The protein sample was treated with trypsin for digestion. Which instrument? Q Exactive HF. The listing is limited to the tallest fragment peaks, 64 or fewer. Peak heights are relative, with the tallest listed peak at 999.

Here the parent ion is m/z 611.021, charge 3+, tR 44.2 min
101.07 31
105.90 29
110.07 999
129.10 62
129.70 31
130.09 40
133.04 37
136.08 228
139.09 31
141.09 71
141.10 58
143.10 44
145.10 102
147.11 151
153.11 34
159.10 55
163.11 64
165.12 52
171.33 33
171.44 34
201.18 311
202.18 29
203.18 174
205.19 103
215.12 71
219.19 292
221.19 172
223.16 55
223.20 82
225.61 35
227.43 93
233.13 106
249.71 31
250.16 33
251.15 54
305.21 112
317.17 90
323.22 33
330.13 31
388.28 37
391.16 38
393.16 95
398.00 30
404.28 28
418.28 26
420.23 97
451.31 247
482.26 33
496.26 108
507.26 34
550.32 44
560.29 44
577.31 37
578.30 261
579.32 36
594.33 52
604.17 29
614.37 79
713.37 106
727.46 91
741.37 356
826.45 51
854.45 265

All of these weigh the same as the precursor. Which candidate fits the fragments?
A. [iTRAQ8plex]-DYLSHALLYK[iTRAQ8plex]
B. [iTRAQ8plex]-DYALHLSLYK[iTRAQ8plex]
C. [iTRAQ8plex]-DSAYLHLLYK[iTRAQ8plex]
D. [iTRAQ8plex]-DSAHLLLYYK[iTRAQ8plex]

Option C. Matched b and y ions: 5 for A, 4 for B, 9 for C and 5 for D.

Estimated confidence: confident
Peaks accounted for: 110.07 = imm. H, 741.37 = b4+, 854.45 = b5+, 578.30 = b3+, 451.31 = y1+, 136.08 = imm. Y, 305.21 = intact tag, 496.26 = b6++, 420.23 = b1+, 727.46 = y3+, 614.37 = y2+, 826.45 = a5+, 560.29 = b3-H2O+, 550.32 = a3+, 507.26 = b2+